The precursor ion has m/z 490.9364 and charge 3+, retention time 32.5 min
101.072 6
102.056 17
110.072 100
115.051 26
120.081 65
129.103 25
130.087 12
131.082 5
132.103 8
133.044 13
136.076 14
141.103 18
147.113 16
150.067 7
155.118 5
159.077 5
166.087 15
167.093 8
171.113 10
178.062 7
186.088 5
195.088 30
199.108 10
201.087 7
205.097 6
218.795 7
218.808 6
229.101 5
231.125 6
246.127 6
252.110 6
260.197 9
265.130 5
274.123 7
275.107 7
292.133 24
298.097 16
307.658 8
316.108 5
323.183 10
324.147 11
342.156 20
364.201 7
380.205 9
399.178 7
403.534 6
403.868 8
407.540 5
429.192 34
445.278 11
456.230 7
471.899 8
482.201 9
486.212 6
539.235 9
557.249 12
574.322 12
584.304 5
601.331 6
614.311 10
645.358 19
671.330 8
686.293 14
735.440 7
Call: TPSAGGLK(gg)AEGQLK
Confidence in the match: 0.90
Modified residues: a diglycine remnant of ubiquitin on K8 | Elemental formula: C62H107N19O22 | Calculated mass: 1469.7838 Da | Error: +2.4 ppm | Bond coverage: 7 of 13 | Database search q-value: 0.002 | Protein: Uncharacterized protein KIAA0825 (KIAA0825, Q8IV33) | Protein's organism: Homo sapiens | Precursor neutral mass: 1469.787 Da
Fragment annotation:
101.072	Imm-Q
102.056	Imm-E
129.103	y1-H2O
130.087	y1-NH3
147.113	y1
171.113	a2
199.108	b2
260.197	y2
323.183	y6++
445.278	y4
574.322	y5
584.304	b7
645.358	y6

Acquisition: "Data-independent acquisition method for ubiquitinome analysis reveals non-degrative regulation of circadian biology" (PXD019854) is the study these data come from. The biological source of the sample is Homo sapiens. Enzymatic digestion was performed using trypsin. The mass spectrometer used was Q Exactive, with HCD as the fragmentation method.